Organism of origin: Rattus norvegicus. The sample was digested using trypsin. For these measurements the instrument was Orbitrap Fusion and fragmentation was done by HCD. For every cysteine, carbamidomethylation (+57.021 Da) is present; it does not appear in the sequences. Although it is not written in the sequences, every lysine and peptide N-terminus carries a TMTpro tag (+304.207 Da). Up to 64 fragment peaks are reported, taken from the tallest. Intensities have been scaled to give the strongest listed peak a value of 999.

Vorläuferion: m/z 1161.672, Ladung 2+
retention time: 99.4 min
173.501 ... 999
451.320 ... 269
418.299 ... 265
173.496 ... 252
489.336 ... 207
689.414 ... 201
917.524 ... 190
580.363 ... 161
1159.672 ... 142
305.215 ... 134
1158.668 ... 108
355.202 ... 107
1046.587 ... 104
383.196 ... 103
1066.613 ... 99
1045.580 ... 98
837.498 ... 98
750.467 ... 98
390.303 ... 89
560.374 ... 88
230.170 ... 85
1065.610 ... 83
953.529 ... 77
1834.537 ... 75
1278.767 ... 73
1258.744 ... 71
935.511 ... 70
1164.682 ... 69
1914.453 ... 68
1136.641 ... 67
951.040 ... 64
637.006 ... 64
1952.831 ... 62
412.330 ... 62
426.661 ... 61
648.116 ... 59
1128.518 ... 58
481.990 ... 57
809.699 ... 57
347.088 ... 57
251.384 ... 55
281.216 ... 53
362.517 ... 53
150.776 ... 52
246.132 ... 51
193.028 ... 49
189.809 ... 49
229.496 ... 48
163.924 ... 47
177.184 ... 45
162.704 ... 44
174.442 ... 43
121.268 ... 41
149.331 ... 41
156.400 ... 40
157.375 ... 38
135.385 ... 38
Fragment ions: 451.320 = y1 +K; 580.363 = y2 +E; 750.467 = y4 +AV; 837.498 = y5 +S; 1065.610 = y7 +ID; 1164.682 = y8 +V; 418.299 = b1 +L; 489.336 = b2 +A; 560.374 = b3 +A; 689.414 = b4 +E; 917.524 = b6 +LD; 1045.580 = b7 +Q; 1158.668 = b8 +L; 390.303 = a1; 305.215 = cleaved tag; 1046.587 = b7 isotope; 1066.613 = y7 isotope; 1159.672 = b8 isotope
Peptide candidates:
#1 LAAELDQLVIDSAVEK - 99%
Modifications: only the fixed ones
Chemical formula: C91[13C]14H178N20[15N]4O33
Theoretical neutral mass: 2321.3339 Da
Matched intensity: 42%
Bond coverage: 12 of 15
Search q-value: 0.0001
Protein match: Arf-GAP with coiled-coil, ANK repeat and PH domain-containing protein (Acap3, A0A8I6A5L6)
Protein positions: 218-233
Species: Rattus norvegicus